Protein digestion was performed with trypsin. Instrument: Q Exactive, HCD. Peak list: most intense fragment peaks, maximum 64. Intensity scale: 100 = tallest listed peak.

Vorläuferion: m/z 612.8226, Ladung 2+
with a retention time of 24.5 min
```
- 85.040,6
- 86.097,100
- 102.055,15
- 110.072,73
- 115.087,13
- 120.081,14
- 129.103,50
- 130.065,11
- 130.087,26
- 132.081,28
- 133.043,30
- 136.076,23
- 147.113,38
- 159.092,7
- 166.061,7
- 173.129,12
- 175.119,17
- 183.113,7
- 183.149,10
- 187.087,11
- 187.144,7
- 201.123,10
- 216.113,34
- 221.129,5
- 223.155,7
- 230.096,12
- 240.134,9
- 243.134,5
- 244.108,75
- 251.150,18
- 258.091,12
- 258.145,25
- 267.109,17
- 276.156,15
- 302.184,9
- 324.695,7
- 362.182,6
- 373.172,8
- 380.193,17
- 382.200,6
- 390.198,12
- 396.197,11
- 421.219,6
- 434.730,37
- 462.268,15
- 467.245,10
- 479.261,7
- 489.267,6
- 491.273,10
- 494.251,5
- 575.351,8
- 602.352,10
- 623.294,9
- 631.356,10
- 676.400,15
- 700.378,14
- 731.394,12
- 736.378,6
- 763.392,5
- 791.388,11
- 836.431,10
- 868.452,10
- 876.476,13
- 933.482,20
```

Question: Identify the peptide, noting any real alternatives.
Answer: {"GWLHELVNEK": 0.99}

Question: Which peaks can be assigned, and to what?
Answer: imm. L/I 86.097 | imm. E 102.055 | imm. H 110.072 | y1-H2O 129.103 | y1-NH3 130.087 | y1 147.113 | imm. W 159.092 | a2 216.113 | internal LH-CO 223.155 | internal EL 243.134 | b2 244.108 | internal LH 251.150 | y2-H2O 258.145 | internal HE 267.109 | y2 276.156 | internal LHE-H2O 362.182 | y3-NH3 373.172 | internal LHE 380.193 | y3 390.198 | y7 2+ 434.730 | internal HELV 479.261 | y4 489.267 | y8 2+ 491.273 | b4 494.251 | y5 602.352 | b5 623.294 | y6 731.394 | b6 736.378 | y7 868.452